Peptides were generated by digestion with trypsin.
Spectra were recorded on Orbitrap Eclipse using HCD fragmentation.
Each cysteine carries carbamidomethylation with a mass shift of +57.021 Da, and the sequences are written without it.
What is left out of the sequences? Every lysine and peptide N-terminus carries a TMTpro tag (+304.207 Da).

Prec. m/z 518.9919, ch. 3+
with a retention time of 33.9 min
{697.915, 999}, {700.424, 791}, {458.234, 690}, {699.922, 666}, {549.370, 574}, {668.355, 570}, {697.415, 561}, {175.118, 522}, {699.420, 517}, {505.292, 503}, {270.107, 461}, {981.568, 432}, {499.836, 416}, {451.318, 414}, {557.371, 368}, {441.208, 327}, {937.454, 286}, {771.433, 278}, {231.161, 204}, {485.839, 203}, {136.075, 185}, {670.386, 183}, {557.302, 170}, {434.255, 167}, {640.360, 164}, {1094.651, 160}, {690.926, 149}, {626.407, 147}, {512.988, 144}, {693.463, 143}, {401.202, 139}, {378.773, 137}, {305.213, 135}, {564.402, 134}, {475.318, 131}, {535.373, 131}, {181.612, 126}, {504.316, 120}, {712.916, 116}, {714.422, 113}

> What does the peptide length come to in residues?
It has 11 residues.

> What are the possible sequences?
RLPLTLVPGER
Confidence in the match: very high

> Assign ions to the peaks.
175.118 → y1
231.161 → b1++
305.213 → intact tag
441.208 → y4-NH3
458.234 → y4
499.836 → b6++
512.988 → parent-H2O+++
549.370 → b7++
557.302 → y5
557.371 → b2-NH3
626.407 → b9++
670.386 → y6
690.926 → b10++
771.433 → y7
981.568 → y9
1094.651 → y10